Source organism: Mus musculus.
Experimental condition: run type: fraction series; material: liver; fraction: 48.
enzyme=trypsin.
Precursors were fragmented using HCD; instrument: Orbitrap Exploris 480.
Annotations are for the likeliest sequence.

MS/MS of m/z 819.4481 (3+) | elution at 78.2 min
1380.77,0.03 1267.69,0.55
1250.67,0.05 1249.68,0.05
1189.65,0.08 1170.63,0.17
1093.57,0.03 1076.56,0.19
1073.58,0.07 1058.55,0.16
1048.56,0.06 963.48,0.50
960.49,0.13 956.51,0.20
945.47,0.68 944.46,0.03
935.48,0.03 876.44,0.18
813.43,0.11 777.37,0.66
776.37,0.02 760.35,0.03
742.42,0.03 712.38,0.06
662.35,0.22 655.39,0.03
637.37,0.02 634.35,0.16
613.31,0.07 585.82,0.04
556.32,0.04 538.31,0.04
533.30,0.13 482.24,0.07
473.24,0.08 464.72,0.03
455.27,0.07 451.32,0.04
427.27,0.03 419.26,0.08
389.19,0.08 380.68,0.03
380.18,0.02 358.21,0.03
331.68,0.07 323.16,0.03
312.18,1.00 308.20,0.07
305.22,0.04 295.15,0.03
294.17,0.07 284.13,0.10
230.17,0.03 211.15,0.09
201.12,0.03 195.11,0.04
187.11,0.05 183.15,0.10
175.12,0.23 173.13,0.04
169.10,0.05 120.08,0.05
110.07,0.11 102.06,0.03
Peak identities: 175.12 y1 +R, 312.18 y2 +H, 613.31 y5 +SVD, 712.38 y6 +V, 813.43 y7 +T, 960.49 y8 +F, 1073.58 y9 +L, 1170.63 y10 +P, 585.82 y10++, 1267.69 y11 +P, 634.35 y11++, 1380.77 y12 +I, 419.26 b1 +[+304.2071]-N, 533.30 b2 +N, 662.35 b3 +E, 777.37 b4 +D, 876.44 b5 +V, 963.48 b6 +S, 1076.56 b7 +I, 1189.65 b8 +I, 294.17 y2-H2O, 295.15 y2-NH3, 1249.68 y11-H2O, 1250.67 y11-NH3, 760.35 b4-NH3, 945.47 b6-H2O, 1058.55 b7-H2O, 935.48 a6, 1048.56 a7, 169.10 internal VS-H2O, 173.13 internal SI-CO, 183.15 internal IP-CO, 187.11 internal VS, 195.11 internal PP, 201.12 internal SI, 211.15 internal IP, 308.20 internal IPP, 358.21 internal PLF, 455.27 internal PPLF, 556.32 internal PPLFT, 655.39 internal PPLFTV, 102.06 immonium E, 110.07 immonium H, 120.08 immonium F, 305.22 cleaved tag
Proposed peptide: [+304.2071]-NNEDVSIIPPLFTVSVDHR
Confidence: 0.99
Mods: a TMTpro tag on the N-terminus
Formula: C103[13C]7H175N27[15N]2O34
Precursor error: +7.8 ppm
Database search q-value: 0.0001